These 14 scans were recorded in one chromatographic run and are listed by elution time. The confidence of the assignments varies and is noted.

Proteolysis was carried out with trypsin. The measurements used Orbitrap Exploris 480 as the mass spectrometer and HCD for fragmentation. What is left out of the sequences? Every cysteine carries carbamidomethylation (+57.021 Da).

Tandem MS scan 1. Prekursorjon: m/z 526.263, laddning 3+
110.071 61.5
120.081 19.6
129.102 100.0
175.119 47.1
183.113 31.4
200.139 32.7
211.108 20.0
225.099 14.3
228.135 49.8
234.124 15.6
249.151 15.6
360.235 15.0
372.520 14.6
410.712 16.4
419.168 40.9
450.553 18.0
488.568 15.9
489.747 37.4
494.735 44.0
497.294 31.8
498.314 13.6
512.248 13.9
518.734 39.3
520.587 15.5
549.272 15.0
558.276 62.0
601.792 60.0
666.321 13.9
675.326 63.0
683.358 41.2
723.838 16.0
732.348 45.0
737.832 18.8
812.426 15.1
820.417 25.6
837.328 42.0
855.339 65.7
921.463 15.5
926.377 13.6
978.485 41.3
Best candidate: LNFSHGTHGEHGKR, probability 0.99
Stretches of unproven order: G9-E10, G12-K13
Ion assignments: 110.071: imm H; 120.081: imm F; 175.119: y1; 200.139: a2; 211.108: b2-NH3; 225.099: int. SH; 228.135: b2; 249.151: y4²⁺; 360.235: y3; 410.712: y7²⁺; 450.553: y12³⁺; 488.568: y13³⁺; 489.747: y9²⁺; 497.294: y4; 520.587: parent-NH3³⁺; 549.272: y10-H2O²⁺; 558.276: y10²⁺; 601.792: y11²⁺; 675.326: y12²⁺; 683.358: y6; 723.838: y13-NH3²⁺; 732.348: y13²⁺; 820.417: y7; 921.463: y8; 978.485: y9

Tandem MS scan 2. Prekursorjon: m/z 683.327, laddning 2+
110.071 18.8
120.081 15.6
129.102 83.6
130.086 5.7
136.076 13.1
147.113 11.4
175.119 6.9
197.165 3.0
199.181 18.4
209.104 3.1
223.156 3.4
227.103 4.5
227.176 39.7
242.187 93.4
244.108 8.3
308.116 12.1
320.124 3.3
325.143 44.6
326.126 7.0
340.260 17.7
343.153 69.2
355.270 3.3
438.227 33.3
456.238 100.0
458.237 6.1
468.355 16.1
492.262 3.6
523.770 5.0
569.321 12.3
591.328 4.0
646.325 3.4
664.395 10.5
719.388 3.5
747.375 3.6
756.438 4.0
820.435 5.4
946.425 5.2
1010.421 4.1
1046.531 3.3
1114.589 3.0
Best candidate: FGDPETQVVM(+15.99)AR, probability 0.90
Stretches of unproven order: F1-D3, P4-E5, V9-A11
Ion assignments: 120.081: imm F; 175.119: y1; 320.124: b3; 492.262: y4; 523.770: y9²⁺; 591.328: y5; 719.388: y6; 756.438: y7-CH4SO; 820.435: y7; 1046.531: y9

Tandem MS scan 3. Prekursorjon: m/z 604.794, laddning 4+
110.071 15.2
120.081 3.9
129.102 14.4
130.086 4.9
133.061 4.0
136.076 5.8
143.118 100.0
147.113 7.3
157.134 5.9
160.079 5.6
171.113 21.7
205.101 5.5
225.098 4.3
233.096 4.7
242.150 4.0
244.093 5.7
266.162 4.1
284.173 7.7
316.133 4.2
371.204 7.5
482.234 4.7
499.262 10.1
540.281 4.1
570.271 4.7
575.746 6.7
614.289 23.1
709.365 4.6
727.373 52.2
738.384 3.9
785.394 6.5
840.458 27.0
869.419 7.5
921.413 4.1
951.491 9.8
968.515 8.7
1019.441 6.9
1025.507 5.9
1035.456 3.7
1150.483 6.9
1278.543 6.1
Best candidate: GLMTTVHSYTNDQQILDQSHK, probability 0.90
Stretches of unproven order: G1-L2, M3-Q13
Ion assignments: 110.071: imm H; 129.102: y1-H2O; 130.086: y1-NH3; 136.076: imm Y; 143.118: a2; 147.113: y1; 171.113: b2; 205.101: int. MT-CO; 225.098: int. HS; 233.096: int. MT; 242.150: int. QI; 244.093: int. DQ; 266.162: y2-H2O; 284.173: y2; 371.204: y3; 482.234: y4-NH3; 499.262: y4; 540.281: y9-NH3²⁺; 614.289: y5; 709.365: y6-H2O; 727.373: y6; 840.458: y7; 951.491: y8-NH3; 968.515: y8

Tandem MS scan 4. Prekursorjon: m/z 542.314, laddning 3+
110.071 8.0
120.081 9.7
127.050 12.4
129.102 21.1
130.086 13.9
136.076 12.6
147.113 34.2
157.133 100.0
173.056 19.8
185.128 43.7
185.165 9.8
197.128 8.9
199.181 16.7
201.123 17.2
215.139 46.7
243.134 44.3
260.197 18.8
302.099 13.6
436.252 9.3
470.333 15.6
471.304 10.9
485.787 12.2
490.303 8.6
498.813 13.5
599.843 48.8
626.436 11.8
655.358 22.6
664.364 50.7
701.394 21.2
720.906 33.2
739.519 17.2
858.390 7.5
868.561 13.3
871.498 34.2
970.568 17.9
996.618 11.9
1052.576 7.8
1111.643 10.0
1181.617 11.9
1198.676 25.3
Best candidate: ALIESDQELRPILK, probability 0.99
Stretches of unproven order: A1-L2, P11-I12
Ion assignments: 129.102: y1-H2O; 130.086: y1-NH3; 147.113: y1; 157.133: a2; 185.128: b2; 215.139: int. IE-CO; 243.134: int. IE; 260.197: y2; 470.333: y4; 490.303: y8-NH3²⁺; 498.813: y8²⁺; 599.843: y10²⁺; 626.436: y5; 655.358: y11-H2O²⁺; 664.364: y11²⁺; 720.906: y12²⁺; 739.519: y6; 868.561: y7; 996.618: y8; 1111.643: y9; 1198.676: y10

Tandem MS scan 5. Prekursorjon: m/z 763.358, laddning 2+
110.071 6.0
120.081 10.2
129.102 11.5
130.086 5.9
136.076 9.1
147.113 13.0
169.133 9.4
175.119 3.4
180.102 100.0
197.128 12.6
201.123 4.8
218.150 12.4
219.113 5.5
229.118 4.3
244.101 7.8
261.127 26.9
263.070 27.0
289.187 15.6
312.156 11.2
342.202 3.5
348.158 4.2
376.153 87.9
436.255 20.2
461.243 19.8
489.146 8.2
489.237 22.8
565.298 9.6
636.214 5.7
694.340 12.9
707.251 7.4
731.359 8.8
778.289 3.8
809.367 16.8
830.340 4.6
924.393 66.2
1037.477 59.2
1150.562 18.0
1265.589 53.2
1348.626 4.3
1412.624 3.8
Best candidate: IM(+15.99)DLIDDEEFAAK, probability 0.99
Stretches of unproven order: none
Ion assignments: 120.081: imm F; 129.102: y1-H2O; 130.086: y1-NH3; 147.113: y1; 197.128: b2-CH4SO; 201.123: y2-NH3; 218.150: y2; 219.113: int. FA; 229.118: int. DL; 261.127: b2; 263.070: int. M(+15.99)D; 289.187: y3; 312.156: b3-CH4SO; 342.202: int. DLI; 348.158: a3; 376.153: b3; 436.255: y4; 461.243: a4; 489.146: int. DDEE; 489.237: b4; 565.298: y5; 694.340: y6; 731.359: parent-CH4SO²⁺; 809.367: y7; 924.393: y8; 1037.477: y9; 1150.562: y10; 1265.589: y11; 1348.626: y12-CH4SO; 1412.624: y12

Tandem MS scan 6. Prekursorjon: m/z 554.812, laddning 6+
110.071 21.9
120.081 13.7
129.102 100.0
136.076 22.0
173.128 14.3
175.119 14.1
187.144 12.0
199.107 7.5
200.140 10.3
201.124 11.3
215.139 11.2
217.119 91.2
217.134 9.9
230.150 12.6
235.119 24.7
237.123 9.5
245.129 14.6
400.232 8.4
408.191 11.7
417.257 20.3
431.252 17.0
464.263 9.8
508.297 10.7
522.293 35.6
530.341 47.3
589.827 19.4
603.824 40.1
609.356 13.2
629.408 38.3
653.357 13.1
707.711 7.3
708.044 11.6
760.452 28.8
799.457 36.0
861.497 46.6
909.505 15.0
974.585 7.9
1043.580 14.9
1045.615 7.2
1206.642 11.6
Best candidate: TKPHVNIGTIGHVDHGKTTLTAAITMVLNKR, probability 0.90
Stretches of unproven order: T1-K2, P3-H4, V5-L20, T21-A22, N29-K30
Ion assignments: 110.071: imm H; 175.119: y1; 230.150: b2; 400.232: y3-NH3; 417.257: y3; 431.252: y7²⁺; 464.263: b4; 530.341: y4; 609.356: y11²⁺; 629.408: y5; 760.452: y6; 861.497: y7; 974.585: y8; 1045.615: y9

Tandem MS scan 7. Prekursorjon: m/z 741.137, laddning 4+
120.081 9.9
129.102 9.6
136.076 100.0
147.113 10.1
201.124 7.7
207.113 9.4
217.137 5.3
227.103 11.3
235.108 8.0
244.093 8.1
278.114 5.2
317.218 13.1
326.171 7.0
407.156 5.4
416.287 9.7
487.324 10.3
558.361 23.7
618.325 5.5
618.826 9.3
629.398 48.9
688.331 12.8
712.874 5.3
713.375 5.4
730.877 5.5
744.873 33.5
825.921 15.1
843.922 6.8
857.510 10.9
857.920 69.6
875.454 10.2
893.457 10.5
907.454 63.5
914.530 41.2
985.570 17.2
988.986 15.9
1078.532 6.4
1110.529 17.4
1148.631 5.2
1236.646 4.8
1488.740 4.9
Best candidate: ILQM(+15.99)HANHREEIPEVYAGDIAAAVGLK, probability 0.99
Stretches of unproven order: I1-N7, H8-E11, P13-E14, G25-L26
Ion assignments: 129.102: y1-H2O; 136.076: imm Y; 147.113: y1; 207.113: int. YA-CO; 227.103: int. PE; 235.108: int. YA; 244.093: int. AGD; 317.218: y3; 326.171: int. PEV; 407.156: int. YAGD; 416.287: y4; 487.324: y5; 558.361: y6; 629.398: y7; 688.331: b11²⁺; 713.375: y20³⁺; 744.873: b12²⁺; 857.510: y9; 857.920: b14²⁺; 907.454: b15²⁺; 914.530: y10; 985.570: y11; 988.986: b16²⁺; 1110.529: b19²⁺; 1148.631: y12; 1488.740: b12

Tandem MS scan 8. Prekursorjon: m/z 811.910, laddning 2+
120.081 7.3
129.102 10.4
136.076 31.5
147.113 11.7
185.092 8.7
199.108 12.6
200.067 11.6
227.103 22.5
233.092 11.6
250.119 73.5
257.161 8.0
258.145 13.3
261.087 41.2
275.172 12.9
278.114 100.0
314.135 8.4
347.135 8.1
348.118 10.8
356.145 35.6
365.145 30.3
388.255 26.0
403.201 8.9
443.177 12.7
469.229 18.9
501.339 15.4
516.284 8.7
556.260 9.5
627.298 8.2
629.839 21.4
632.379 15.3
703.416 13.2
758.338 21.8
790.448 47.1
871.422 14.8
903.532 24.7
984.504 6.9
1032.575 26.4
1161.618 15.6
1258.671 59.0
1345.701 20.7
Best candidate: NYSPEEISAMILQK, probability 0.99
Stretches of unproven order: N1-Y2
Ion assignments: 129.102: y1-H2O; 136.076: imm Y; 147.113: y1; 185.092: int. SP; 199.108: int. PE-CO; 227.103: int. PE; 250.119: a2; 257.161: y2-H2O; 258.145: y2-NH3; 261.087: b2-NH3; 275.172: y2; 278.114: b2; 314.135: int. SPE; 347.135: b3-H2O; 348.118: b3-NH3; 356.145: int. PEE; 365.145: b3; 388.255: y3; 403.201: int. ISAM; 443.177: int. SPEE; 469.229: int. PEEI; 501.339: y4; 556.260: int. PEEIS; 627.298: int. PEEISA; 629.839: y11²⁺; 632.379: y5; 703.416: y6; 790.448: y7; 903.532: y8; 1032.575: y9; 1161.618: y10; 1258.671: y11; 1345.701: y12

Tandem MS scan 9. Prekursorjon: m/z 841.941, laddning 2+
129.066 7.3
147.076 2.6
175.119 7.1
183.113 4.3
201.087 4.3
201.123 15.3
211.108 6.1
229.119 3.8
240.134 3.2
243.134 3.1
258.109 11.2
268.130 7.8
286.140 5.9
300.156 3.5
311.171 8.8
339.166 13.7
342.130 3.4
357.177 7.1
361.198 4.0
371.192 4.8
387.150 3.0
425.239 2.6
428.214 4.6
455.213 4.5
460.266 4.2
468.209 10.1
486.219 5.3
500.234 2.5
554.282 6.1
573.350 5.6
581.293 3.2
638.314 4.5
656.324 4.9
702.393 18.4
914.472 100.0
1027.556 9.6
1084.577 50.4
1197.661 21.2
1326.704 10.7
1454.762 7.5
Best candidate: EVGAELGIPDEIVWR, probability 0.99
Stretches of unproven order: E1-V2, P9-D10
Ion assignments: 129.066: int. GA; 175.119: y1; 201.087: int. AE; 201.123: a2; 211.108: b2-H2O; 229.119: b2; 243.134: int. EL; 258.109: int. GAE; 268.130: b3-H2O; 286.140: b3; 300.156: int. ELG; 339.166: b4-H2O; 342.130: int. PDE; 357.177: b4; 361.198: y2; 371.192: int. GAEL; 455.213: int. IPDE; 460.266: y3; 468.209: b5-H2O; 486.219: b5; 554.282: int. PDEIV; 573.350: y4; 581.293: b6-H2O; 638.314: b7-H2O; 656.324: b7; 702.393: y5; 914.472: y7; 1027.556: y8; 1084.577: y9; 1197.661: y10; 1326.704: y11; 1454.762: y13

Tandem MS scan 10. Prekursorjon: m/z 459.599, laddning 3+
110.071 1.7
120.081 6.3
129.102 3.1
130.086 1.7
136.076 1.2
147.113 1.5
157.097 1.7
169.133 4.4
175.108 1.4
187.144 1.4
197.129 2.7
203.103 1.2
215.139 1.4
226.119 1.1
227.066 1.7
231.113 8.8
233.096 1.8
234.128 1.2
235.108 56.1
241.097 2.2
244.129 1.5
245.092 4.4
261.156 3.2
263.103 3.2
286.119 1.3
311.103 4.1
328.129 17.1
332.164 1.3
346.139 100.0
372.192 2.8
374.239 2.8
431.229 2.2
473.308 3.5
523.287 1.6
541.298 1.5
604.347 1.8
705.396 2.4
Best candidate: TTLTAAITMVLNK, probability 0.90
Stretches of unproven order: L3-I7
Ion assignments: 129.102: y1-H2O; 130.086: y1-NH3; 147.113: y1; 175.108: a2; 203.103: b2; 244.129: y2-NH3; 261.156: y2; 374.239: y3; 473.308: y4; 541.298: b6-H2O; 604.347: y5; 705.396: y6

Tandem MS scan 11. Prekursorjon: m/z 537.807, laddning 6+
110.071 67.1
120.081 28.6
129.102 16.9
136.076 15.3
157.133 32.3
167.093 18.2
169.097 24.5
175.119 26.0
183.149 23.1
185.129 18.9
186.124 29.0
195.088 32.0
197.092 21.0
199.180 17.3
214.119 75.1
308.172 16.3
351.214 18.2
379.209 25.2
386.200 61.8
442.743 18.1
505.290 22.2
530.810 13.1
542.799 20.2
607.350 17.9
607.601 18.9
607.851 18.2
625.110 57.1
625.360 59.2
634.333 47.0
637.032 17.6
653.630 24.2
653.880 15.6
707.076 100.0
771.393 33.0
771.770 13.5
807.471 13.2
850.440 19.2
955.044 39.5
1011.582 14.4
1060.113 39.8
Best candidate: VNVNGGAIALGHPIGASGARILVSLLHEMAKR, probability 0.90
Stretches of unproven order: V1-N2, V3-L10, G11-H12, G15-V23, S24-L25, M29-K31
Ion assignments: 110.071: imm H; 157.133: int. AI-CO; 167.093: int. GH-CO; 175.119: y1; 185.129: int. AI; 186.124: a2; 195.088: int. GH; 197.092: b2-NH3; 214.119: b2; 308.172: int. LGH; 379.209: int. ALGH; 386.200: y6²⁺; 442.743: y7²⁺; 505.290: y4; 542.799: y9²⁺; 634.333: y5; 637.032: y18³⁺; 707.076: y20³⁺; 771.393: y6; 771.770: y22³⁺; 955.044: y18²⁺; 1011.582: y19²⁺; 1060.113: y20²⁺

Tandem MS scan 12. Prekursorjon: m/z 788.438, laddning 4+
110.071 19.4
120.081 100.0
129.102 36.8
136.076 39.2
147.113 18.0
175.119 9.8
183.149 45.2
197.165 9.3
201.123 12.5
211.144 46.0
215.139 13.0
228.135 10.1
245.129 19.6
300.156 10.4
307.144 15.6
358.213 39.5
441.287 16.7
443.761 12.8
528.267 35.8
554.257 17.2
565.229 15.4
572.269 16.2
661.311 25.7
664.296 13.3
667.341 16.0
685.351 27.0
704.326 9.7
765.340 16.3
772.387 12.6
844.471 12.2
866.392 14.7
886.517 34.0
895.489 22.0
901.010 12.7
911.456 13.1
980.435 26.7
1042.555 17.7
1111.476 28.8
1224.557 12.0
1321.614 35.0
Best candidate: AGHKVTIFEALHVAGGVLMYGIPEFRLPK, probability 0.60
Ion assignments: 110.071: imm H; 120.081: imm F; 129.102: y1-H2O; 136.076: imm Y; 147.113: y1; 228.135: int. VAG; 443.761: y7²⁺; 844.471: b17²⁺; 886.517: y7; 901.010: b18²⁺

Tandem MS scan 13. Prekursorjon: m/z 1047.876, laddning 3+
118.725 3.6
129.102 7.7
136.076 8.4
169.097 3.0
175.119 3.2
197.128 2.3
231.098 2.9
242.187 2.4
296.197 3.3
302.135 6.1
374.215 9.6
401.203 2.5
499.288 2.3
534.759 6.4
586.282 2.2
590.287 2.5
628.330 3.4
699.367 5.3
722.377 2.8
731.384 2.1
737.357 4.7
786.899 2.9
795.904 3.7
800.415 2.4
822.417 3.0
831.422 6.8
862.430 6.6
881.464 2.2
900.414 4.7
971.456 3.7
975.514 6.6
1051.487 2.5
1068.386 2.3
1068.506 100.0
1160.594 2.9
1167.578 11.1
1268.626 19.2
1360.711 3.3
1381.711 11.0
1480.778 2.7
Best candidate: LKADAEAYLGQTVTEAVITVPAYFTDAQR, probability 0.99
Stretches of unproven order: L1-K2, A3-A5, G10-Q11, T12-V13, T25-D26, A27-Q28
Ion assignments: 136.076: imm Y; 169.097: int. PA; 175.119: y1; 197.128: int. VP; 231.098: int. TE; 242.187: b2; 296.197: b3-NH3; 302.135: int. TEA; 374.215: y3; 401.203: int. VTEA; 499.288: b5; 534.759: y9²⁺; 590.287: y5; 628.330: b6; 699.367: b7; 722.377: b14-H2O²⁺; 731.384: b14²⁺; 737.357: y6; 786.899: b15-H2O²⁺; 795.904: b15²⁺; 822.417: b16-H2O²⁺; 831.422: b16²⁺; 862.430: b8; 900.414: y7; 971.456: y8; 975.514: b9; 1051.487: y9-NH3; 1068.506: y9; 1160.594: b11; 1167.578: y10; 1268.626: y11; 1360.711: b13; 1381.711: y12; 1480.778: y13

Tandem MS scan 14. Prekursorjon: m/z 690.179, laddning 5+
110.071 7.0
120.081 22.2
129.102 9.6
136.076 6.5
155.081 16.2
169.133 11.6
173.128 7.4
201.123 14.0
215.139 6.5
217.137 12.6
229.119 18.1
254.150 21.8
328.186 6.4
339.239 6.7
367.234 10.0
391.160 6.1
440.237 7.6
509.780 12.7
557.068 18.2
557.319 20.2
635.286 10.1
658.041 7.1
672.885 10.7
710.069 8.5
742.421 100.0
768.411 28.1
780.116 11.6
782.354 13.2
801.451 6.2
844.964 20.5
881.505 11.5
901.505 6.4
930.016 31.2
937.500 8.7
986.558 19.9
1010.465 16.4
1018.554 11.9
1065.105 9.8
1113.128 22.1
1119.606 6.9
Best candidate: IMDFGAFVEVIPGVLGLSGKEGLVHISQLAHGR, probability 0.90
Stretches of unproven order: I1-A6, V8-E9, G13-V14, G19-V24, H25-I26, S27-L29, A30-R33
Ion assignments: 110.071: imm H; 120.081: imm F; 155.081: int. PG; 173.128: int. LS-CO; 201.123: int. LS; 217.137: a2; 229.119: int. VE; 254.150: int. PGV; 328.186: int. VEV; 367.234: int. VIPG; 391.160: int. DFGA; 440.237: y4; 509.780: y9²⁺; 635.286: b6; 658.041: y19³⁺; 710.069: y21³⁺; 742.421: y22³⁺; 768.411: y7; 780.116: y23³⁺; 782.354: b7; 801.451: y15²⁺; 844.964: y16²⁺; 901.505: y17²⁺; 930.016: y18²⁺; 986.558: y19²⁺; 1010.465: b9; 1018.554: y9; 1113.128: y22²⁺